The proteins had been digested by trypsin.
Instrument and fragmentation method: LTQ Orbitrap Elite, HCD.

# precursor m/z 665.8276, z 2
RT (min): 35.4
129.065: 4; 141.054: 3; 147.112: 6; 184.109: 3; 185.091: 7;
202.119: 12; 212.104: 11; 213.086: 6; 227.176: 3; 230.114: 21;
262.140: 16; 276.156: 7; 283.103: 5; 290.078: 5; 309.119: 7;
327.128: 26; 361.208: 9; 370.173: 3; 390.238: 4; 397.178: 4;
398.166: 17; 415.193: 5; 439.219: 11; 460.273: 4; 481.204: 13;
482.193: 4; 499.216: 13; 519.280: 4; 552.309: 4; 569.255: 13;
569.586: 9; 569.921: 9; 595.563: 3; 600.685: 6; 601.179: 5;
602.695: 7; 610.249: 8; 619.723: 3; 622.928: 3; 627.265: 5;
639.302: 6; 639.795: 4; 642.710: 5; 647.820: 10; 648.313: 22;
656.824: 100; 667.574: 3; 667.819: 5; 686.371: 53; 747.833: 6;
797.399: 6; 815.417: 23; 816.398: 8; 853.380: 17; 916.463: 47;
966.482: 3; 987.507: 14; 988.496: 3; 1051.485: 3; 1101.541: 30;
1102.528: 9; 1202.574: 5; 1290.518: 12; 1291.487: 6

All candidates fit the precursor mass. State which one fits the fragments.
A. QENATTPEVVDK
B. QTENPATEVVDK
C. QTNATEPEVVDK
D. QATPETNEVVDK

C fits best. Ion matches (b and y): 6 for A, 7 for B, 12 for C and 5 for D.

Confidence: 0.99
Ions assigned: precursor-18^2 656.824; y6 686.371; y8 916.463; y10 1101.541; b3-17 327.128; y7 815.417; b2 230.114; b8-18 853.380; b4-17 398.166; y2 262.140; y9 987.507; b5-17 499.216; a2 202.119; b2-18 212.104; y3 361.208; y7-18 797.399; y1 147.112; b2-17 213.086; b6-18 627.265; y11 1202.574; b4 415.193; b4-18 397.178; y4 460.273